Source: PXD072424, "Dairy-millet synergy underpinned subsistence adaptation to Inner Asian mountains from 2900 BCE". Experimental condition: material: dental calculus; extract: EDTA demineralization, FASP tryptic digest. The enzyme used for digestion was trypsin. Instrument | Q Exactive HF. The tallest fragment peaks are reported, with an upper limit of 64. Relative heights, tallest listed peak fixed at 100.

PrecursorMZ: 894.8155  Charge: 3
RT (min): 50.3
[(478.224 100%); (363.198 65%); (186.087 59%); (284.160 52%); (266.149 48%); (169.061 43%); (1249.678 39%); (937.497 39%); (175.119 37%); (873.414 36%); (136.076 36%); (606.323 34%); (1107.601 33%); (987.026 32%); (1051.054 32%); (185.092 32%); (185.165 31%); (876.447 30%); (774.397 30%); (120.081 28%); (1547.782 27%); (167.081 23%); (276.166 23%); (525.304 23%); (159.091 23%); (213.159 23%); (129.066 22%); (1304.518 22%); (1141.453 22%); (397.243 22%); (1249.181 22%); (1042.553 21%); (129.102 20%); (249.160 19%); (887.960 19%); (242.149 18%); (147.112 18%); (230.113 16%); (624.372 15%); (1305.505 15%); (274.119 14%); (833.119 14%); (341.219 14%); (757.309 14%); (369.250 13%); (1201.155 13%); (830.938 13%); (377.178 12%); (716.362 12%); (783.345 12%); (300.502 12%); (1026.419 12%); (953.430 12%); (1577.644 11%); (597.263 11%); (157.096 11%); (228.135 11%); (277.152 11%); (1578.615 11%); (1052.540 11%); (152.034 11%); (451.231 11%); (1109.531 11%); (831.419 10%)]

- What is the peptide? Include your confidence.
  GQPSVLQVVNLPIVERPVC(+47.98)KDSTR (fairly high)

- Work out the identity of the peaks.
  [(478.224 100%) [y4]; (363.198 65%) [y3]; (186.087 59%) [b2]; (284.160 52%) [int PSV]; (266.149 48%) [int PSV-H2O]; (169.061 43%) [b2-NH3]; (1249.678 39%) [y22^2 13C]; (937.497 39%) [y16^2]; (175.119 37%) [y1]; (873.414 36%) [?]; (136.076 36%) [?]; (606.323 34%) [y5]; (1107.601 33%) [y19^2]; (987.026 32%) [y17^2]; (1051.054 32%) [y18^2]; (185.092 32%) [int PS]; (185.165 31%) [int VL-CO]; (876.447 30%) [?]; (774.397 30%) [y13^2]; (120.081 28%) [?]; (1547.782 27%) [y13]; (167.081 23%) [int PS-H2O]; (276.166 23%) [y2]; (525.304 23%) [int PSVLQ]; (159.091 23%) [?]; (213.159 23%) [int VL]; (129.066 22%) [?]; (1304.518 22%) [?]; (1141.453 22%) [?]; (397.243 22%) [int PSVL]; (1249.181 22%) [y22^2]; (1042.553 21%) [y18-NH3^2]; (129.102 20%) [?]; (249.160 19%) [?]; (887.960 19%) [y15^2]; (242.149 18%) [int LQ]; (147.112 18%) [?]; (230.113 16%) [?]; (624.372 15%) [int PSVLQV]; (1305.505 15%) [?]; (274.119 14%) [?]; (833.119 14%) [y22^3]; (341.219 14%) [int VLQ]; (757.309 14%) [y6]; (369.250 13%) [?]; (1201.155 13%) [?]; (830.938 13%) [y14^2]; (377.178 12%) [?]; (716.362 12%) [?]; (783.345 12%) [?]; (300.502 12%) [?]; (1026.419 12%) [?]; (953.430 12%) [y8]; (1577.644 11%) [?]; (597.263 11%) [?]; (157.096 11%) [int PS-CO]; (228.135 11%) [int QV]; (277.152 11%) [?]; (1578.615 11%) [?]; (1052.540 11%) [?]; (152.034 11%) [?]; (451.231 11%) [b5-H2O]; (1109.531 11%) [y9]; (831.419 10%) [?]]